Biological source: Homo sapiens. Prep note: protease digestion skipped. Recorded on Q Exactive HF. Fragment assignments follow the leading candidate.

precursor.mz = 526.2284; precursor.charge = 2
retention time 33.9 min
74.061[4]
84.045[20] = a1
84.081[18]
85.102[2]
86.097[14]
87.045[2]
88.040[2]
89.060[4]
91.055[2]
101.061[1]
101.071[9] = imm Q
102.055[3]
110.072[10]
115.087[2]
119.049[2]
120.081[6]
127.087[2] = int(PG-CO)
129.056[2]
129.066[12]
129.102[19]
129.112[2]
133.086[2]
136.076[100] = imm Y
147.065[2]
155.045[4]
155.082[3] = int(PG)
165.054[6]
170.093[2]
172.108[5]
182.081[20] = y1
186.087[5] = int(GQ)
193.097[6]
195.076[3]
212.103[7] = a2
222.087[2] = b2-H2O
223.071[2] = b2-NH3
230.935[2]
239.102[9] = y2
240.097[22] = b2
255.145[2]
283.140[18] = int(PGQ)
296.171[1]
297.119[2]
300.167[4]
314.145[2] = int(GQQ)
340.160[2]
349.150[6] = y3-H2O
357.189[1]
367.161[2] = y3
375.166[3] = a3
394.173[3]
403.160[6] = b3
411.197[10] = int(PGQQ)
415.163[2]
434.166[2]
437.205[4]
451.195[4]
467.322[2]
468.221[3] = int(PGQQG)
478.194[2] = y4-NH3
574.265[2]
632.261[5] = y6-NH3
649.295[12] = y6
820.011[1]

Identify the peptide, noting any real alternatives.
* [-17.0265]-QQYPGQQGY: 0.99

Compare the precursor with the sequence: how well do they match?
Error +1.5 ppm vs. calculated m/z 526.2276.

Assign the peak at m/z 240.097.
m/z 240.097, ion b2, the first 2 residues (QQ), charge 1+.

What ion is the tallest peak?
You are looking at imm Y at m/z 136.076, which corresponds to the immonium ion of tyrosine.

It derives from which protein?
Protein SSXT (SS18, Q15532), residues 350 to 358.